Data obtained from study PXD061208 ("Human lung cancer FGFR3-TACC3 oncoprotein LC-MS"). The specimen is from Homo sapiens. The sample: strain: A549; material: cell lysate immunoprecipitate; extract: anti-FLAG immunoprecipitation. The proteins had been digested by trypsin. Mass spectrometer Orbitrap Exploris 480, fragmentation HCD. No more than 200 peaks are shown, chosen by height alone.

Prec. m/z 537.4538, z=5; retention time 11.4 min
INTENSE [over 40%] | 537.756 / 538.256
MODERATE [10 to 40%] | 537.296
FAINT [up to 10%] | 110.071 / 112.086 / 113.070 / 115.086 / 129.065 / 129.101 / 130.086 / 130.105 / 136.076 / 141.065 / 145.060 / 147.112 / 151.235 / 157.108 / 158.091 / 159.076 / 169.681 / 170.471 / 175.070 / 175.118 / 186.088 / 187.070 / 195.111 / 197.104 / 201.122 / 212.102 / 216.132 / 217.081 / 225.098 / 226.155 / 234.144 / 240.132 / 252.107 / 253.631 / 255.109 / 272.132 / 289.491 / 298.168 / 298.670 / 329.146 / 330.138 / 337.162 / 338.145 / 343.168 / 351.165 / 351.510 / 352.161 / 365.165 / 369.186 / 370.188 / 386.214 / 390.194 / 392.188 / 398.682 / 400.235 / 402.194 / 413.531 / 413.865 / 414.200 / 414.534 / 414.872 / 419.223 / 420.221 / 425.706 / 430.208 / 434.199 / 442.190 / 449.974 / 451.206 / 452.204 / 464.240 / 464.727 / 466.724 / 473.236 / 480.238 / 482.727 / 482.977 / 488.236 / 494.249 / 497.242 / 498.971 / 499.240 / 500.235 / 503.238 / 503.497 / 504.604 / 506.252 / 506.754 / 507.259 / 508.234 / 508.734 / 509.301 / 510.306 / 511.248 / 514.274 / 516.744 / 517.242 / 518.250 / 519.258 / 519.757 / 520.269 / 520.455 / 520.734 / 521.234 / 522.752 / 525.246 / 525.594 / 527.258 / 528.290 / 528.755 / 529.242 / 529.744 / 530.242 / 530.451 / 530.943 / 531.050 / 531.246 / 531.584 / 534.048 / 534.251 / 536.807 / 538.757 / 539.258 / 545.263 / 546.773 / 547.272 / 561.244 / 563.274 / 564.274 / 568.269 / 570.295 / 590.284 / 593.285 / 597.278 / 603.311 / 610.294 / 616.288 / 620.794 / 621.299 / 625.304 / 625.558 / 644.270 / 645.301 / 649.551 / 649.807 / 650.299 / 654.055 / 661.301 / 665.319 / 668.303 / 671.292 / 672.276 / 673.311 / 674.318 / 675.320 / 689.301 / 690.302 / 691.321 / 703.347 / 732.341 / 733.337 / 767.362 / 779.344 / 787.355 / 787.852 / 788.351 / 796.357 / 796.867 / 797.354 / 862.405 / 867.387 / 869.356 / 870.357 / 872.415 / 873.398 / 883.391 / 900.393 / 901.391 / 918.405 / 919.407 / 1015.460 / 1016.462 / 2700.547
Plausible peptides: {"ADSHKEQAPKPSEQKDSEQGSGQSK": 0.99}
Formula: C108H175N35O45 | Monoisotopic mass: 2682.2481 Da | Precursor error: -5.8 ppm | Share of listed intensity explained: 6% | Backbone bonds with an ion: 13 of 24 | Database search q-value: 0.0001 | Protein match: Protein PRRC2B (PRRC2B, Q5JSZ5) | Position in protein: 1711-1735 | Species: Homo sapiens | Measured neutral mass: 2682.233 Da | Residues the ladder does not order: A1-D2, S3-E6, P11-E13, K15-Q19, G22-Q23
Identified fragments:
m/z 147.112: y1
m/z 234.144: y2
m/z 419.223: y4
m/z 506.252: y5
m/z 253.631: y5^2
m/z 563.274: y6
m/z 187.070: b2
m/z 668.303: b6
m/z 796.357: b7
m/z 398.682: b7^2
m/z 867.387: b8
m/z 434.199: b8^2
m/z 482.727: b9^2
m/z 546.773: b10^2
m/z 703.347: b13^2
m/z 767.362: b14^2
m/z 129.101: y1-H2O
m/z 130.086: y1-NH3
m/z 216.132: y2-H2O
m/z 402.194: y4-NH3
m/z 488.236: y5-H2O
m/z 545.263: y6-H2O
m/z 674.318: y7-NH3
m/z 337.162: y7-H2O^2
m/z 787.355: y15-H2O^2
m/z 787.852: y15-NH3^2
m/z 159.076: a2
m/z 534.048: p-NH3^5
m/z 110.071: imm(H)
m/z 130.105: y1-H2O iso1
m/z 507.259: y5 iso1
m/z 534.251: p-NH3^5 iso1
m/z 547.272: b10^2 iso1
m/z 564.274: y6 iso1
m/z 675.320: y7-NH3 iso1
m/z 788.351: y15-NH3^2 iso1
m/z 797.354: b7 iso1
Probably co-isolated: RGESMQPNR [z=2] - y1 175.118, b3 343.168, y3 386.214, y4 514.274, b5 561.244, b6 689.301, y6 732.341, b8 900.393, y8 918.405